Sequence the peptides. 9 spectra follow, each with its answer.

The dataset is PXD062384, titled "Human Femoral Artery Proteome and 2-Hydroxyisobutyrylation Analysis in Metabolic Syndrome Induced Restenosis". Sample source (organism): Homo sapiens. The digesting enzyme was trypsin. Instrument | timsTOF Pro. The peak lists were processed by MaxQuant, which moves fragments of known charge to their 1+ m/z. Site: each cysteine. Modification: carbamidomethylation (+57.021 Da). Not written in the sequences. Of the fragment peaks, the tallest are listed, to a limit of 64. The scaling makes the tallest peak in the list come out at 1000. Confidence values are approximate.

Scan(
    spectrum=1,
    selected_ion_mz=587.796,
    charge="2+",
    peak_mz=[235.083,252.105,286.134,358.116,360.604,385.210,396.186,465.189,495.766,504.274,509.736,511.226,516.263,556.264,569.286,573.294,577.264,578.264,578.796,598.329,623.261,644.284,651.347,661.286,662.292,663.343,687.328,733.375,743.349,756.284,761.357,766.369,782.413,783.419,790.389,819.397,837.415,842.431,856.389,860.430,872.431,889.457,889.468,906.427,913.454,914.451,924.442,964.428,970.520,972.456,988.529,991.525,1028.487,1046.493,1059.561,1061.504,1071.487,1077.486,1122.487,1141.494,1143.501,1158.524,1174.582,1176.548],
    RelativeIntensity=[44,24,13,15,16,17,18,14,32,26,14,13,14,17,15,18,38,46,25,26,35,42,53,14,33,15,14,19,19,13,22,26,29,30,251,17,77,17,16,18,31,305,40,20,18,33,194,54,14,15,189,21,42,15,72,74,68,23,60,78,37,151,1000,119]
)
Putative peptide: DAVVGRPSMDK (99%)
Intensity explained: 55%
Organism: Homo sapiens
Stretches of unproven order: P7-S8
Fragment assignments: 286.134 -> b3, 385.210 -> b4, 577.264 -> y5, 578.796 -> precursor-H2O²⁺, 598.329 -> b6, 733.375 -> y6, 782.413 -> b8, 783.419 -> b8 13C, 790.389 -> y7, 872.431 -> y8-NH3, 889.457 -> y8, 913.454 -> b9, 970.520 -> y9-H2O, 988.529 -> y9, 1028.487 -> b10, 1059.561 -> y10, 1174.582 -> precursor

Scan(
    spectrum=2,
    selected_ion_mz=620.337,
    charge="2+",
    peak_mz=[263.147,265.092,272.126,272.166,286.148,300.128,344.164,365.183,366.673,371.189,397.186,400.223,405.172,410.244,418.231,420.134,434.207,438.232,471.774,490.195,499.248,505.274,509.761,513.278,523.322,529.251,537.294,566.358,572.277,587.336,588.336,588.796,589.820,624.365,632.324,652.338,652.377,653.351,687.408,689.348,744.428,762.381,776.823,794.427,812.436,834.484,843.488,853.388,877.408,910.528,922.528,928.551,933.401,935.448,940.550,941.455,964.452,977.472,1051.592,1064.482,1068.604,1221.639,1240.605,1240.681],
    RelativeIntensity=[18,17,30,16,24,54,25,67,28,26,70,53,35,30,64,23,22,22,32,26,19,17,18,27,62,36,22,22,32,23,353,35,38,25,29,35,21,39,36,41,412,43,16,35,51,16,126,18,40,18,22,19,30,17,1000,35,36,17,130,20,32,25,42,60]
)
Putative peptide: GNQPVGVGLEAAK (99%)
Intensity explained: 64%
Organism: Homo sapiens
Stretches of unproven order: G1-N2, G8-L9, E10-K13
Fragment assignments: 272.126 -> int EAA, 272.166 -> y3-NH3, 300.128 -> b3, 397.186 -> b4, 400.223 -> y4-H2O, 418.231 -> y4, 523.322 -> int PVGVGL, 588.336 -> y6, 652.338 -> b7, 687.408 -> y7, 744.428 -> y8, 843.488 -> y9, 922.528 -> y10-H2O, 940.550 -> y10, 1051.592 -> y11-NH3, 1068.604 -> y11

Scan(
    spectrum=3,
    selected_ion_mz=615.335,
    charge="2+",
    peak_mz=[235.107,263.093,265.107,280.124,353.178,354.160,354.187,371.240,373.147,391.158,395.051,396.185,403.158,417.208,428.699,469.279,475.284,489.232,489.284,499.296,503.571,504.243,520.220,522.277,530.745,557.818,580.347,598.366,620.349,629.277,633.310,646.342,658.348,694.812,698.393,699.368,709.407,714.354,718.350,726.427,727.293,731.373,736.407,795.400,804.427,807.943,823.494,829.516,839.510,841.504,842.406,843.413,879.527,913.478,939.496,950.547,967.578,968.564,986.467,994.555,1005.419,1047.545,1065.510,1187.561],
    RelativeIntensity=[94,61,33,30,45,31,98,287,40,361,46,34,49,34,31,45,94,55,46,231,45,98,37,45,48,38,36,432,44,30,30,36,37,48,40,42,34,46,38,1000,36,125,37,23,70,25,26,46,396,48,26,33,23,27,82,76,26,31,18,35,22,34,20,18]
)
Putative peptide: DFQIQVQPVR (99%)
Intensity explained: 64%
Organism: Homo sapiens
Stretches of unproven order: P8-R10
Fragment assignments: 235.107 -> a2, 371.240 -> y3, 373.147 -> b3-H2O, 391.158 -> b3, 469.279 -> int QIQV, 499.296 -> y4, 504.243 -> b4, 557.818 -> y9²⁺, 598.366 -> y5, 709.407 -> y6-NH3, 714.354 -> b6-NH3, 726.427 -> y6, 731.373 -> b6, 839.510 -> y7, 842.406 -> b7-NH3, 950.547 -> y8-NH3, 967.578 -> y8

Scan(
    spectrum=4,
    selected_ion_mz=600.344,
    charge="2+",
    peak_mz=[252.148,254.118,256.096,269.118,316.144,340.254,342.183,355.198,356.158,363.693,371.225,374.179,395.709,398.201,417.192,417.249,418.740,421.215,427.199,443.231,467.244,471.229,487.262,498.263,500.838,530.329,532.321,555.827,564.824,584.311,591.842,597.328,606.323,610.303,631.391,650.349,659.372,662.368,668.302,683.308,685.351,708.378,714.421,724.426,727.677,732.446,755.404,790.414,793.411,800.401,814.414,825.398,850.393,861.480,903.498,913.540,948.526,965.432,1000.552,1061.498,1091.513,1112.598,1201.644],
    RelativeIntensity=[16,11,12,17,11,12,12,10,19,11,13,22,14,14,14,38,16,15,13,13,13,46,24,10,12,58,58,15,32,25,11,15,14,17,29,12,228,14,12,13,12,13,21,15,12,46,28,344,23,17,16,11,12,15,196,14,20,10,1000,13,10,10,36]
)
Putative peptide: AKPLMELIER (99%)
Intensity explained: 71%
Organism: Homo sapiens
Stretches of unproven order: I8-R10
Fragment assignments: 342.183 -> int PLM, 395.709 -> y6²⁺, 417.249 -> y3, 471.229 -> int PLME, 487.262 -> int LMEL, 530.329 -> y4, 555.827 -> y9-H2O²⁺, 564.824 -> y9²⁺, 584.311 -> int PLMEL, 659.372 -> y5, 790.414 -> y6, 903.498 -> y7, 1000.552 -> y8

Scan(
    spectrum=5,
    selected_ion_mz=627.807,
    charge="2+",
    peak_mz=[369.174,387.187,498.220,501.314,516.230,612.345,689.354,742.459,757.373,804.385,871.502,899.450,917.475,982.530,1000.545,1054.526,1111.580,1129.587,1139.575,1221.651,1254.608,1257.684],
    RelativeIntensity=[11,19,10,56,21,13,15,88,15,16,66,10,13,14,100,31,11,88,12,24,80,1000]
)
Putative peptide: AEHLDHVMFR (90%)
Intensity explained: 10%
Organism: Homo sapiens
Stretches of unproven order: A1-E2, H6-R10
Fragment assignments: 689.354 -> y5, 804.385 -> y6, 899.450 -> y7-H2O, 917.475 -> y7, 1054.526 -> y8, 1254.608 -> precursor

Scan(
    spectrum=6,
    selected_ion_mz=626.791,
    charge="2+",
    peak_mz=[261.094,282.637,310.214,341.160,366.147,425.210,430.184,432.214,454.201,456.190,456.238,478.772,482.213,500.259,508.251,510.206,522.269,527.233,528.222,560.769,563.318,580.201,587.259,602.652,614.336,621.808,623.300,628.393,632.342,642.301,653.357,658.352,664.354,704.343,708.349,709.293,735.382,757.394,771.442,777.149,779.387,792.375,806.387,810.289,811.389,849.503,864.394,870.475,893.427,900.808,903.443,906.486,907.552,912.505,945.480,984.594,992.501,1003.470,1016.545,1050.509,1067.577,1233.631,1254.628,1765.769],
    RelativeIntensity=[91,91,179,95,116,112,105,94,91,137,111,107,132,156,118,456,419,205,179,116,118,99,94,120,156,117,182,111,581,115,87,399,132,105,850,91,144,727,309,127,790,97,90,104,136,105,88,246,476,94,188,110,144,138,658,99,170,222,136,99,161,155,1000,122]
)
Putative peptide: EMVNAWFAER (99%)
Intensity explained: 23%
Organism: Homo sapiens
Stretches of unproven order: E1-M2, F7-R10
Fragment assignments: 261.094 -> b2, 456.190 -> b4-H2O, 522.269 -> y4, 527.233 -> b5-H2O, 708.349 -> y5, 779.387 -> y6, 893.427 -> y7, 992.501 -> y8

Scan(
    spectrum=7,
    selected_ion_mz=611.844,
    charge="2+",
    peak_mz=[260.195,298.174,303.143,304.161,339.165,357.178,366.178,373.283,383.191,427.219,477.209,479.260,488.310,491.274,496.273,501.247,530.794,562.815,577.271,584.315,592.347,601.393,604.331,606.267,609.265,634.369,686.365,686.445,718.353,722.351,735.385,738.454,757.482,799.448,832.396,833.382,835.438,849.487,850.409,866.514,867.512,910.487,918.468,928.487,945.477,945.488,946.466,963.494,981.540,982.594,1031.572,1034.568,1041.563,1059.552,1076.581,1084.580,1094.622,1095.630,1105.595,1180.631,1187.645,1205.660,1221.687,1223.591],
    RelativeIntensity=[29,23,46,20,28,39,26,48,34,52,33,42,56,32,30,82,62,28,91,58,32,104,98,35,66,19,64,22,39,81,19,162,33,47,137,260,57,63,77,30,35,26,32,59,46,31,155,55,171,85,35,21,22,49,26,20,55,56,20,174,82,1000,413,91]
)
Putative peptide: QLDQHLDLLK (99%)
Intensity explained: 37%
Organism: Homo sapiens
Stretches of unproven order: none
Fragment assignments: 260.195 -> y2, 303.143 -> b5-NH3²⁺, 339.165 -> b3-H2O, 357.178 -> b3, 366.178 -> int HLD, 373.283 -> y3, 479.260 -> int HLDL, 488.310 -> y4, 491.274 -> y8²⁺, 601.393 -> y5, 718.353 -> b6-NH3, 735.385 -> b6, 738.454 -> y6, 832.396 -> b7-H2O, 833.382 -> b7-NH3, 849.487 -> y7-NH3, 850.409 -> b7, 866.514 -> y7, 945.477 -> b8-H2O, 946.466 -> b8-NH3, 963.494 -> b8, 981.540 -> y8, 1059.552 -> b9-NH3, 1076.581 -> b9, 1094.622 -> y9, 1095.630 -> y9 13C

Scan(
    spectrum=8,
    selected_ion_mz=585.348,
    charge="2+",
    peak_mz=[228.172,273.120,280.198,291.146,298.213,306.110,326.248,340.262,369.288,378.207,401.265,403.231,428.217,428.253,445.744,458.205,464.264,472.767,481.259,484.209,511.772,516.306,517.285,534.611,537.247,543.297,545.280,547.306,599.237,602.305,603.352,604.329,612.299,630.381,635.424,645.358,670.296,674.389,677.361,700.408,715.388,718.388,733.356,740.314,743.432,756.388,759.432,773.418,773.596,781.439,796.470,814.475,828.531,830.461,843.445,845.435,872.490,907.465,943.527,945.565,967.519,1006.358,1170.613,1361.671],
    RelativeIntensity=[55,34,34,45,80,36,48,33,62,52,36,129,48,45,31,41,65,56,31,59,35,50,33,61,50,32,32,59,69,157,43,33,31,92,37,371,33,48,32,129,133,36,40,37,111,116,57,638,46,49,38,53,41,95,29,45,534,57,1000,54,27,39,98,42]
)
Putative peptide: LLAVQELLDR (99%)
Intensity explained: 51%
Organism: Homo sapiens
Stretches of unproven order: E6-L7, L8-R10
Fragment assignments: 273.120 -> y2-NH3, 298.213 -> b3, 378.207 -> y6-H2O²⁺, 403.231 -> y3, 428.217 -> int AVQE, 645.358 -> y5, 756.388 -> y6-NH3, 773.418 -> y6, 872.490 -> y7, 943.527 -> y8

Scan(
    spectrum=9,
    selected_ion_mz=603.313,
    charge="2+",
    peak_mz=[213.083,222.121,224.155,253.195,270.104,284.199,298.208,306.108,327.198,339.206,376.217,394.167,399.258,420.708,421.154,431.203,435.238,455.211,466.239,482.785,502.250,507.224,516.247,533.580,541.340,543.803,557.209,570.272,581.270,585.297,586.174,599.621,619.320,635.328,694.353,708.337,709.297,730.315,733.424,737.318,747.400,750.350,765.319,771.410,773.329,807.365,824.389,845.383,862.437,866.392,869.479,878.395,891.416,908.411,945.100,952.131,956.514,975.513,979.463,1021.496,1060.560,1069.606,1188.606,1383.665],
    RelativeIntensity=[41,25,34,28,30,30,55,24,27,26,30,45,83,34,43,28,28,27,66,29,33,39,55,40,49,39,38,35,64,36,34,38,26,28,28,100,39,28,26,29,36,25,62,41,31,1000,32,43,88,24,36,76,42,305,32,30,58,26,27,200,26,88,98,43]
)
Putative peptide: ALLTPEDYQR (99%)
Intensity explained: 45%
Organism: Homo sapiens
Stretches of unproven order: A1-L2, P5-E6, Y8-R10
Fragment assignments: 298.208 -> b3, 399.258 -> b4, 466.239 -> y3, 502.250 -> y8-H2O²⁺, 581.270 -> y4, 807.365 -> y6, 908.411 -> y7, 1021.496 -> y8